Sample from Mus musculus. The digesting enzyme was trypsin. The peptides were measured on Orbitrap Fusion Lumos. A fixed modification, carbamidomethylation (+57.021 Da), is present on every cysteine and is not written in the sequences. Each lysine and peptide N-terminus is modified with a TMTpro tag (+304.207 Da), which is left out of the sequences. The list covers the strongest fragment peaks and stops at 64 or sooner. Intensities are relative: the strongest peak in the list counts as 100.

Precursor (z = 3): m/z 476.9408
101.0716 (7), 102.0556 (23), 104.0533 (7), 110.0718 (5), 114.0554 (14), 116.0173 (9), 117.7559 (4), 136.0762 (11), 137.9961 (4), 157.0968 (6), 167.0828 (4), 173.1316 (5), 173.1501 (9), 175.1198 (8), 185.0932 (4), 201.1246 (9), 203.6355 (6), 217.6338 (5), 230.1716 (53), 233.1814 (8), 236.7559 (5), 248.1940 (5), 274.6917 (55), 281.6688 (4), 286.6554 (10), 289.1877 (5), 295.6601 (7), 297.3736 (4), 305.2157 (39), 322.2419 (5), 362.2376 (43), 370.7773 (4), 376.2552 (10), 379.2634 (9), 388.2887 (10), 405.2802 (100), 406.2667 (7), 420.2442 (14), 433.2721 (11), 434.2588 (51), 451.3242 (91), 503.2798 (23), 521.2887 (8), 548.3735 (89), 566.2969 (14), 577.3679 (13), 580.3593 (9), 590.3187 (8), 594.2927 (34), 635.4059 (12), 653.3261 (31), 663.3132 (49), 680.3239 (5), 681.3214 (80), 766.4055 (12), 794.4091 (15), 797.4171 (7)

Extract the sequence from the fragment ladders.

Precursor m/z = 476.9408, charge = 3+, neutral mass = 1427.801 Da.

Here is the y series, read from the C-terminus and starting from water plus a proton (19.018):
y1 451.3242: +432.3064 = K(+304.21)
y2 548.3735: +97.0493 = P
y3 635.4059: +87.0324 = S
From the last y ion up to MH+: 793.40 = an unresolved gap

Series: b; read from: N-terminus; start: a proton (1.007):
b1 434.2588: +433.2515 = E with the terminal +304.21
b2 594.2927: +160.0339 = C(+57.02)
b3 681.3214: +87.0287 = S
b4 794.4091: +113.0877 = L/I
Step from the final b ion to the whole peptide (MH+ - H2O): 616.39 = an unresolved gap

Match = ECSLSPK, mass (calc.) = 1427.794 Da. Caveat: nothing in these steps tells L from I.

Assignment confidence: 0.99
Ions assigned: 451.3242 is y1, 548.3735 is y2, 274.6917 is y2++, 635.4059 is y3, 434.2588 is b1, 594.2927 is b2, 681.3214 is b3, 794.4091 is b4, 663.3132 is b3-H2O, 406.2667 is a1, 566.2969 is a2, 653.3261 is a3, 157.0968 is internal-SP-CO, 167.0828 is internal-SP-H2O, 185.0932 is internal-SP, 201.1246 is internal-SL, 102.0556 is imm E, 305.2157 is tag ion